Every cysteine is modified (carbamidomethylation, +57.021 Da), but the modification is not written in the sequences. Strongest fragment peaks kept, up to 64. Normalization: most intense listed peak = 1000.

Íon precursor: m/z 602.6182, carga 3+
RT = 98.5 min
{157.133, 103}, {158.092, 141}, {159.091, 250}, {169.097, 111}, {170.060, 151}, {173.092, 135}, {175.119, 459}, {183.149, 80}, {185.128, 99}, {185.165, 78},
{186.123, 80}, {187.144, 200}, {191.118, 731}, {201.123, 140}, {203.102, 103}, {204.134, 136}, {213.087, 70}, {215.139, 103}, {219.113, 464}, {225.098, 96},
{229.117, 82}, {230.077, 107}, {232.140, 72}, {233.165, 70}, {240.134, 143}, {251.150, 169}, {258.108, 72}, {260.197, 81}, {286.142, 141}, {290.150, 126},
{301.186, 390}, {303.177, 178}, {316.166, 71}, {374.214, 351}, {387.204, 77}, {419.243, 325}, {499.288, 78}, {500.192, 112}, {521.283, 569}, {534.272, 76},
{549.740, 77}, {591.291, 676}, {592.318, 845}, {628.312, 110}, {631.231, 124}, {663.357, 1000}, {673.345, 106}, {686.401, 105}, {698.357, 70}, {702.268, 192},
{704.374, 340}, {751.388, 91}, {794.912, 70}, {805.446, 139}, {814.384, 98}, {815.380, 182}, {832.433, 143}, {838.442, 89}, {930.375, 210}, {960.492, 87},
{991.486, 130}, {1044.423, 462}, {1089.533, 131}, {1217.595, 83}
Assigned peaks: y1 at 175.119, y2 at 232.140, y3 at 303.177, y4 at 374.214, y5 at 521.283, y6 at 592.318, y7 at 663.357, y10 at 991.486, b5 at 500.192, b6 at 631.231, b7 at 702.268, b9 at 930.375, b10 at 1044.423, y1-NH3 at 158.092, int(AAF) at 290.150, int(MAL) at 316.166
Sequence: SSMGHMALDNVAAFAAGR 99%
Mods: none; Explained intensity: 40%; Protein: D-isomer specific 2-hydroxyacid dehydrogenase family protein (SPO0913, Q5LUY9); Taxon: Ruegeria pomeroyi; Order taken from the database: S1-H5
Likely interfering peptide: AFLEKQEQQIGDLMR (3+), giving b2 at 219.113, y3 at 419.243, y4 at 534.272, y5 at 591.291, y6 at 704.374, y7 at 832.433, y8 at 960.492, y9 at 1089.533, y10 at 1217.595

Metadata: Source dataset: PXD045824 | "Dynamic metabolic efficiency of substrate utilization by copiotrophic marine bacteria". Organisms in this study: Alteromonas macleodii and Ruegeria pomeroyi DSS-3. Conditions of this sample: strain: DSS-3; material: cells; medium: glucose + acetate. The sample was digested using trypsin. Acquisition instrument: Orbitrap Fusion.